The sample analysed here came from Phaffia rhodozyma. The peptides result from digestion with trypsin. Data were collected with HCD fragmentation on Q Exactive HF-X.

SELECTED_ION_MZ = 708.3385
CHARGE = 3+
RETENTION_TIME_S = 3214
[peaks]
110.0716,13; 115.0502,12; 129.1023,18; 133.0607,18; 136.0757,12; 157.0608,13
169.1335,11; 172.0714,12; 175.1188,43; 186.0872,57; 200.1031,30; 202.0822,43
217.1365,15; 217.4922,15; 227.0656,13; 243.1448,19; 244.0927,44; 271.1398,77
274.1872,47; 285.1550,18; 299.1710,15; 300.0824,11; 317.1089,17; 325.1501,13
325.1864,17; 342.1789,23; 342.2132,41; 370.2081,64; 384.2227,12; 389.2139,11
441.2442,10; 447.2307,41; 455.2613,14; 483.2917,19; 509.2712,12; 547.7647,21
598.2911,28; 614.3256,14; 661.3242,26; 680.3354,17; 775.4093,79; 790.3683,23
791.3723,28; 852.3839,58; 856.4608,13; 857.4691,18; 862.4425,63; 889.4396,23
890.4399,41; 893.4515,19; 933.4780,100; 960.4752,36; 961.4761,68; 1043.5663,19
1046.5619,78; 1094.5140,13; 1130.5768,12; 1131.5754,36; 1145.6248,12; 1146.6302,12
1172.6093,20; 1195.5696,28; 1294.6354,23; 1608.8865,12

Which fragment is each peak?
175.1188 (y1) | 274.1872 (y2) | 389.2139 (y3) | 680.3354 (y5) | 852.3839 (y7) | 1094.5140 (y8) | 547.7647 (y8(2+)) | 1195.5696 (y9) | 598.2911 (y9(2+)) | 1294.6354 (y10) | 202.0822 (b2) | 317.1089 (b3) | 300.0824 (b3-NH3) | 136.0757 (imm. Y)

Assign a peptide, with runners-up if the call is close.
SNDQGDLVVTK(gg)GDQYDVR (prob. 0.99)
Apparently also in the isolation window: ANVGIAVEGATDAAR, 2+, precursor 707.87. Ions: 186.0872 (b2) | 285.1550 (b3) | 342.1789 (b4) | 455.2613 (b5) | 661.3242 (y7) | 790.3683 (y8) | 889.4396 (y9) | 960.4752 (y10) | 1130.5768 (y12)